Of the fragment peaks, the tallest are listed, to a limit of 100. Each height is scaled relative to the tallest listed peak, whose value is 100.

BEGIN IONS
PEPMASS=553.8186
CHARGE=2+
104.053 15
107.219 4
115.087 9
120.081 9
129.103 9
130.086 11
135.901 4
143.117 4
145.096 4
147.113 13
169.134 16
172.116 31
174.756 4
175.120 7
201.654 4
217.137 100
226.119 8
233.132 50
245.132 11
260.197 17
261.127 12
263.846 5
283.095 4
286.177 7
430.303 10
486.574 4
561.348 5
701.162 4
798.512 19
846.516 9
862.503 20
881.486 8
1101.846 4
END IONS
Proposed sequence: M[Oxidation]ITAIMGILK
Estimated probability: 0.85
Also possible: MITAIM[Oxidation]GILK, 0.15
Same sequence; the site is what is uncertain.
Modified residues: oxidation on M1; Precursor mass error: -1.2 ppm; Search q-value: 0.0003; Observed mass: 1105.623 Da; Residues the ladder does not order: M1-I2, T3-I5, G7-I8
Peak annotations (top candidate):
  233.132 a2
  260.197 y2
  104.053 immonium M
  147.113 y1
  261.127 b2
  130.086 y1-NH3
  430.303 y4
  129.103 y1-H2O
  846.516 y8
  286.177 internal ITA
  561.348 y5

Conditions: The analysed material came from Bacillus subtilis subsp. subtilis str. 168. Sample details: strain: 168. Proteins were digested with trypsin. The instrument in this experiment was Q Exactive.